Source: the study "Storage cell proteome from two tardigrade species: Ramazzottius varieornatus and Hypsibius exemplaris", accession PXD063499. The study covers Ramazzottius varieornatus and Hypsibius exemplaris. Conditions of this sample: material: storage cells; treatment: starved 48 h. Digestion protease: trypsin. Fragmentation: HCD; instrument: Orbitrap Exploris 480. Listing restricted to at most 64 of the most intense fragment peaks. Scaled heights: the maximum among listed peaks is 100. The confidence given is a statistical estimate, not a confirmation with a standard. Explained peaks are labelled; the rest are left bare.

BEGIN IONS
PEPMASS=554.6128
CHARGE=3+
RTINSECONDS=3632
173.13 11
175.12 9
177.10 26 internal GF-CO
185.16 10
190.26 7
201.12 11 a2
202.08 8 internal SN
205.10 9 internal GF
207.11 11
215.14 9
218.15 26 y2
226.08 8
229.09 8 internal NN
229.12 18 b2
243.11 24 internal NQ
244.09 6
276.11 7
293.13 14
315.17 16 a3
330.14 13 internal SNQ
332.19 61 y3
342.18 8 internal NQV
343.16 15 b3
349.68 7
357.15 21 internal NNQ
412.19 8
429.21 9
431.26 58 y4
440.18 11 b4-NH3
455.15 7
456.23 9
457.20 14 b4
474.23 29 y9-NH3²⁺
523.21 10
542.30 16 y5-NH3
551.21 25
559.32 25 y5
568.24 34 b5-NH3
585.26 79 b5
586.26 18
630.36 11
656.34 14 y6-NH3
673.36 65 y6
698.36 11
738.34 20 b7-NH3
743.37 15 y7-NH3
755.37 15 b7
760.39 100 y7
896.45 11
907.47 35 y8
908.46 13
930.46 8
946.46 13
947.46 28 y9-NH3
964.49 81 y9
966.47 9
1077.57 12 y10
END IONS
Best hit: LDNNQLGFSNQVNAK
ID confidence: 99%
PTMs: none; Calculated monoisotopic mass: 1660.8169 Da; Mass error: -0.2 ppm; Backbone bonds with an ion: 12 of 14; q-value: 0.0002; Protein match: Uncharacterized protein (RvY_00237-1, A0A1D1ULZ8); Observed mass: 1660.817 Da; Order not shown by the fragments: L1-D2, A14-K15